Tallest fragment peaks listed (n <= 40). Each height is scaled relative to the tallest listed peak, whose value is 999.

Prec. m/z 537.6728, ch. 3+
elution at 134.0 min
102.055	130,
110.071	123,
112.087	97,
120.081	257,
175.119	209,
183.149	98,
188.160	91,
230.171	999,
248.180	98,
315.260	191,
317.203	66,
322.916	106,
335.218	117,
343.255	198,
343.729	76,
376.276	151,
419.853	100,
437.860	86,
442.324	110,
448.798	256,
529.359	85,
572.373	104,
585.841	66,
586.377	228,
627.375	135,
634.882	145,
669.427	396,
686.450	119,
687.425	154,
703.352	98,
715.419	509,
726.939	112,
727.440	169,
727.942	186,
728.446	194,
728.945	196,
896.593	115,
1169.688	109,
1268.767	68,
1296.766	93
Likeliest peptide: [TMT6plex]-IVSGEPLPGRK[TMT6plex] [99%]
Chemical formula: C67[13C]8H129N17[15N]2O19
Calculated monoisotopic mass: 1609.9921 Da
Precursor mass error: +2.8 ppm
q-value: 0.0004
Observed mass: 1609.997 Da
Residues the ladder does not order: P6-L7, P8-R10
Peak annotations:
intact tag 230.171
b5 715.419
y4-NH3 669.427
y6++ 448.798
b4 586.377
b1 343.255
a1 315.260
a5 687.425
y1 376.276
y10++ 634.882
E immonium 102.055
y4 686.450
y4-NH3++ 335.218
y6 896.593
b2 442.324
y9 1169.688
y3-NH3 572.373
R-NH3 immonium 112.087
b3 529.359
y4++ 343.729

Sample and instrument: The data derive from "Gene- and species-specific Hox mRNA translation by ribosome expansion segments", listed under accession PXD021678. The sample was sourced from Mus musculus. Recorded for this sample: strain: C3H/10T1/2; material: cell lysate; extract: 4xS1m aptamer RNA pulldown, RNase A eluate. Cleavage enzyme: trypsin. Spectra were recorded on LTQ Orbitrap Elite using HCD fragmentation.